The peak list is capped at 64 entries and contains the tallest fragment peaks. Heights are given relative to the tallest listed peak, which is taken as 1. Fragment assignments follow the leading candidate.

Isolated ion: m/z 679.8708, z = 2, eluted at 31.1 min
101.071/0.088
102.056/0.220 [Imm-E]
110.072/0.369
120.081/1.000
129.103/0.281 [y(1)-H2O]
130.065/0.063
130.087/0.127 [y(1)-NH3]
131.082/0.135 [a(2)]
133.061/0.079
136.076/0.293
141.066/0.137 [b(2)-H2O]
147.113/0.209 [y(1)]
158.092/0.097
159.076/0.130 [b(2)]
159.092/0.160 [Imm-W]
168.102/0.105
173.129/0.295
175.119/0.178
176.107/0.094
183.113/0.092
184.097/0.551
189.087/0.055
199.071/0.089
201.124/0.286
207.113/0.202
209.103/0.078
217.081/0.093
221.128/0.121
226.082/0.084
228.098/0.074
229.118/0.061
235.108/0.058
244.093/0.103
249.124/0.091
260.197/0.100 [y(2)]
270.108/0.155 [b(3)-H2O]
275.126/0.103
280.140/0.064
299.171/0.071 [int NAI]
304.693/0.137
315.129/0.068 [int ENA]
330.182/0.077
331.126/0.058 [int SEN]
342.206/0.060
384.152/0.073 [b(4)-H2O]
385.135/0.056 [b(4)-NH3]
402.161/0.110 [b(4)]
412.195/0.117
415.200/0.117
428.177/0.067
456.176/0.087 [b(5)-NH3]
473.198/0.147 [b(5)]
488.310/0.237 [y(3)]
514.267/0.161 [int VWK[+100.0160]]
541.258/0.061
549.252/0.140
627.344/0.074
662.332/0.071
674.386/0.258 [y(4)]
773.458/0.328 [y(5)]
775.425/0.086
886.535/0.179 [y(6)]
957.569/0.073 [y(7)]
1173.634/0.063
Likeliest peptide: ASENAIVWK[+100.0160]IK
Probability: 99%
PTMs: succinylation on K9
Formula: C62H99N15O19
Calculated monoisotopic mass: 1357.7242 Da
Precursor error: +2.1 ppm
Explained intensity: 37%
Bond coverage: 8 of 10
From protein: AP-2 complex subunit mu (Ap2m1, P84091)
Location: 346-356
Protein's organism: Mus musculus

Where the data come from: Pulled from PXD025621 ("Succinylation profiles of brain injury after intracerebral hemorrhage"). The biological source of the sample is Mus musculus. Experimental condition: strain: C57BL/6; material: brain tissue; treatment: sham (saline injection); time: 3 days after surgery; extract: succinyllysine-enriched peptides. Digestion of the proteins employed trypsin. Acquisition: HCD on Q Exactive HF.